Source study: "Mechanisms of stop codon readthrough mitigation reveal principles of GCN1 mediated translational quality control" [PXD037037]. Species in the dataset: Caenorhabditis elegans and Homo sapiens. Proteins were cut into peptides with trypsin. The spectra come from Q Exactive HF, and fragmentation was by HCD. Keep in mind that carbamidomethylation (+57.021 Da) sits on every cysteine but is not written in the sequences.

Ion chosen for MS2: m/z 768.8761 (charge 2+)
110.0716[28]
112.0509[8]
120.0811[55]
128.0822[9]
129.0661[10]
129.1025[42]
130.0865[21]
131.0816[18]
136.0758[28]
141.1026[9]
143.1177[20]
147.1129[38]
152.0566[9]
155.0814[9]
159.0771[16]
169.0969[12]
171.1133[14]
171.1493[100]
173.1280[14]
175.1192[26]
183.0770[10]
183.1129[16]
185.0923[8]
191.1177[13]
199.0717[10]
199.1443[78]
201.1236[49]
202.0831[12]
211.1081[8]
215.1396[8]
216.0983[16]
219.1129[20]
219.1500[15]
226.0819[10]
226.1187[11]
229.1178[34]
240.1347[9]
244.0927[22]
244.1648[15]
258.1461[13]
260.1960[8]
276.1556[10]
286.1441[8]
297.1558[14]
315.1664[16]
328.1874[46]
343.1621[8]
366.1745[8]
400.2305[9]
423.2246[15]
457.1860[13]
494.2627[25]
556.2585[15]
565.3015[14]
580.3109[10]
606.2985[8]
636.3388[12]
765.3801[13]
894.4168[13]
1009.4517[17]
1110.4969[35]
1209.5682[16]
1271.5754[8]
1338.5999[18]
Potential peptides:
- VVEVTDEEAAAFEK 99%
Modified residues: none
Formula: C67H105N15O26
Calculated mass: 1535.7355 Da
Precursor error: +1.4 ppm
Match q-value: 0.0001
Organism: Caenorhabditis elegans
Peak annotations:
147.11	y1
276.16	y2
423.22	y3
494.26	y4
565.30	y5
636.34	y6
765.38	y7
894.42	y8
1009.45	y9
1110.50	y10
1209.57	y11
1338.60	y12
199.14	b2
328.19	b3
129.10	y1-18
130.09	y1-17
258.15	y2-18
171.15	a2
173.13	int. VT-28
183.11	int. VT-18
191.12	int. AF-28
201.12	int. VT
211.11	int. VE-18
219.11	int. AF
229.12	int. VE
343.16	int. EAAA
120.08	Imm-F